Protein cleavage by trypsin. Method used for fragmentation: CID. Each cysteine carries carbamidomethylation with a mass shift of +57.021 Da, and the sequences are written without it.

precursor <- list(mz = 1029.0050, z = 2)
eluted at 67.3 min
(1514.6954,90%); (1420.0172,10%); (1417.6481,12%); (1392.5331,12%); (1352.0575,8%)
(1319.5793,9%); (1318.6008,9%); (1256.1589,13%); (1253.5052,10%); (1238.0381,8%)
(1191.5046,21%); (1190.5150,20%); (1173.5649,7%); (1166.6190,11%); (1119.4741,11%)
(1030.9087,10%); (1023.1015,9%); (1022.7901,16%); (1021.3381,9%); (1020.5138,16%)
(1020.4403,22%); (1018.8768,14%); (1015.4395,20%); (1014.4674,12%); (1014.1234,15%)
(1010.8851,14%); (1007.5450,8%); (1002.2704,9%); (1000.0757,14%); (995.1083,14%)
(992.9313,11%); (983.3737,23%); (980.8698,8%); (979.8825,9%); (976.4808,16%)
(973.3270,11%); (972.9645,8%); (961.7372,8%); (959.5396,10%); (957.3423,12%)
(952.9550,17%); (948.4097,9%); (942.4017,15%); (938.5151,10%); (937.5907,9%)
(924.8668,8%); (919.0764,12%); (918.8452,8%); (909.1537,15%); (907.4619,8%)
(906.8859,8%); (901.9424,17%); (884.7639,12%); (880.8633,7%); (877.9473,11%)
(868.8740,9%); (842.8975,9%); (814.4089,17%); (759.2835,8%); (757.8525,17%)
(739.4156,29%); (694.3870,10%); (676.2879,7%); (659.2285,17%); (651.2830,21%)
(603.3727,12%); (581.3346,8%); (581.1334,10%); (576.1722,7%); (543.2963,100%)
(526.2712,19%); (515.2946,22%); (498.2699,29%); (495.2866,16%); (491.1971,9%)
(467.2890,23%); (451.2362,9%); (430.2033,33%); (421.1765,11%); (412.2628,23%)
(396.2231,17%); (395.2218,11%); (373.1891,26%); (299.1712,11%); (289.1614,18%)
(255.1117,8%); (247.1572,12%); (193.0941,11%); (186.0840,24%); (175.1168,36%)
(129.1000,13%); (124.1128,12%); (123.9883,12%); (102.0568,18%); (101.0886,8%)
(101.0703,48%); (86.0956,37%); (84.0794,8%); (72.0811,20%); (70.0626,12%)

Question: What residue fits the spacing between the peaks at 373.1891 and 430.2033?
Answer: Observed difference: 57.0142. Matching residue: glycine (G). Residue mass: 57.0215.

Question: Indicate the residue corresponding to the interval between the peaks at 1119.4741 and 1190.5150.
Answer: They sit 71.0409 apart, and that matches alanine (A) (residue mass 71.0371).

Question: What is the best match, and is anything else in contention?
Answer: {"LMQGLPVQADLNEETENR": "99%"}

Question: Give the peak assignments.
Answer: 70.06 P immonium, 72.08 V immonium, 86.10 L/I immonium, 101.07 Q immonium, 175.12 y1, 289.16 y2, 299.17 int QGL, 373.19 b3, 396.22 int QGLP, 430.20 b4, 515.29 a5, 526.27 b5-NH3, 543.30 b5, 651.28 y11-NH3^2, 739.42 b7, 757.85 y13^2, 814.41 y14^2, 842.90 y15^2, 938.52 b9, 1119.47 y9, 1166.62 b11, 1190.52 y10, 1318.60 y11, 1417.65 y12, 1514.70 y13

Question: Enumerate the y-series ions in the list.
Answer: y1, y2, y9, y10, y11, y12, y13, y14 and y15.